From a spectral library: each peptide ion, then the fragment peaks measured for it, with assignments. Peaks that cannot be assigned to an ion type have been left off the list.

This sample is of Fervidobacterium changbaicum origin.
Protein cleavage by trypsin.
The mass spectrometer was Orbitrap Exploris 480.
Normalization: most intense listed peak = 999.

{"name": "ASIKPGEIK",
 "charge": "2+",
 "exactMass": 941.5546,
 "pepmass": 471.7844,
 "mz_values": [129.102, 543.313, 147.113, 671.407, 260.197, 130.086, 284.124, 525.304, 397.207, 242.186, 683.373, 159.076, 173.128, 254.150, 784.492, 436.267, 131.081, 412.218, 462.779, 871.522, 653.402, 336.207, 446.261, 796.459, 392.749, 155.081, 226.155, 371.229, 327.694, 244.166, 497.308, 329.218, 665.357, 272.162, 201.123, 389.240, 655.379, 400.257],
 "intensity_values": [999, 594, 307, 253, 241, 177, 170, 118, 116, 100, 99, 91, 85, 85, 83, 81, 78, 76, 50, 41, 37, 37, 27, 26, 23, 22, 20, 16, 16, 16, 14, 13, 13, 13, 12, 10, 10, 10],
 "assignment": ["y1-H2O", "y5", "y1", "y6", "y2", "y1-NH3", "PGE internal", "y5-H2O", "PGEI internal", "y2-H2O", "b7", "b2", "SI-CO internal", "b3-H2O", "y7", "y8(2+)", "a2", "KPGE internal", "precursor-H2O(2+)", "y8", "y6-H2O", "y6(2+)", "y4", "b8", "y7(2+)", "PG internal", "KP internal", "y3-H2O", "y6-NH3(2+)", "a3", "b5", "SIK internal", "b7-H2O", "b3", "SI internal", "y3", "a7", "b4"]}
ID confidence: 99%

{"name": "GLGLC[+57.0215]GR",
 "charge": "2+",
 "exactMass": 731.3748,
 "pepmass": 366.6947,
 "mz_values": [143.118, 562.277, 175.119, 158.093, 171.113, 392.171, 228.134, 505.256, 133.043],
 "intensity_values": [999, 771, 558, 247, 231, 230, 105, 103, 81],
 "assignment": ["a2", "y5", "y1", "y1-NH3", "b2", "y3", "b3", "y4", "imm. C(cam)"]}
ID confidence: 90%